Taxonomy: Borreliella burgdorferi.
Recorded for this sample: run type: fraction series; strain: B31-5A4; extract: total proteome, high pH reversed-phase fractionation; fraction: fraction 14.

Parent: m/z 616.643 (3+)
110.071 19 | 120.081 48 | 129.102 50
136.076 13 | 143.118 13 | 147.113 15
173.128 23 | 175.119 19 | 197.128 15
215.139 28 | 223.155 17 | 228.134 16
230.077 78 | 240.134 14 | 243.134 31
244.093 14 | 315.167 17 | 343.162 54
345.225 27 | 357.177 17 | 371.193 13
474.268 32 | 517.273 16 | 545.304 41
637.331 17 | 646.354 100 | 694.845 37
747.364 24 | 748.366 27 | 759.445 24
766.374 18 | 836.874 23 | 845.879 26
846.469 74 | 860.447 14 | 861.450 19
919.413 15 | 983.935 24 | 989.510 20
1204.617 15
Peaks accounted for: 646.354 is y6, 230.077 is b2, 846.469 is y8, 343.162 is b3, 545.304 is y5, 694.845 is y13-H2O++, 474.268 is y4, 215.139 is IT internal, 345.225 is y3, 175.119 is y1, 315.167 is a3, 228.134 is NL internal, 197.128 is IT-H2O internal, 1204.617 is y12, 371.193 is AEGI internal
Best match: DNLVW[+15.9949]SDGVSITAEGIR (99%)
Modified residues: oxidation on W5
Molecular formula: C79H126N22O29
Explained intensity: 51%
Cleavages seen: 9 of 16
Neutral mass: 1846.907 Da